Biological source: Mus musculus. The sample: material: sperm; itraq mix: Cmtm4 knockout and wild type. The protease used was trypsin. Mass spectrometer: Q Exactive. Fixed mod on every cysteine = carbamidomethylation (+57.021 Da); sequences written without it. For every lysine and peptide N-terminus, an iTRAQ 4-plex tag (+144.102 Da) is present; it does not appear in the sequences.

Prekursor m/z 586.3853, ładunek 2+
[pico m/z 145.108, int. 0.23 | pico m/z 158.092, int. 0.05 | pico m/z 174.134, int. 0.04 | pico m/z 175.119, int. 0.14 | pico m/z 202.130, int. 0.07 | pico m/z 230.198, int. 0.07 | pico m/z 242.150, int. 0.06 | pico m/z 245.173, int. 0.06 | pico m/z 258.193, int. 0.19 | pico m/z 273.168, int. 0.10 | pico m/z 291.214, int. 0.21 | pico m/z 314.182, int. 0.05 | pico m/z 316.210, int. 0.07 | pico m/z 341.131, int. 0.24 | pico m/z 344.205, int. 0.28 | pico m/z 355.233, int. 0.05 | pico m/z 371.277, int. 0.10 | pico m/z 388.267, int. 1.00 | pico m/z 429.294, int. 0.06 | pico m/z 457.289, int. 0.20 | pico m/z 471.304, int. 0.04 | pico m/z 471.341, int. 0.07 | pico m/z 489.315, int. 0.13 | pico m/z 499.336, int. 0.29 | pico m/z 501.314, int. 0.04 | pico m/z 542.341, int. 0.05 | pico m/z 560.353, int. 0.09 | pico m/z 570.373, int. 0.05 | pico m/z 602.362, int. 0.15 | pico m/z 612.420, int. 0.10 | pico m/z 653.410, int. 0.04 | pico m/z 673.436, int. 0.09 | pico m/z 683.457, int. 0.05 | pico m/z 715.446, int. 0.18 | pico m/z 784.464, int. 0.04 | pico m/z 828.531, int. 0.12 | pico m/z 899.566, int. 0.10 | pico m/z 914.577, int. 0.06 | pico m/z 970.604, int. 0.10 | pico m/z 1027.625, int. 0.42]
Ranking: {"LLQLATPK": "99%"}
Elemental formula: C49[13C]6H98N12[15N]2O13; From protein: Sperm microtubule associated protein 2 (Spmap2, Q9JMB1); Position in protein: 292-299; Measured neutral mass: 1170.756 Da; Order not shown by the fragments: none
Peak assignments: 145.108 -> tag ion | 230.198 -> a1 | 242.150 -> internal-LQ | 258.193 -> b1 | 291.214 -> y1 | 355.233 -> internal-LQL | 371.277 -> b2 | 388.267 -> y2 | 471.304 -> y3-H2O | 471.341 -> a3 | 489.315 -> y3 | 499.336 -> b3 | 542.341 -> y4-H2O | 560.353 -> y4 | 612.420 -> b4 | 673.436 -> y5 | 683.457 -> b5 | 784.464 -> y6-NH3 | 914.577 -> y7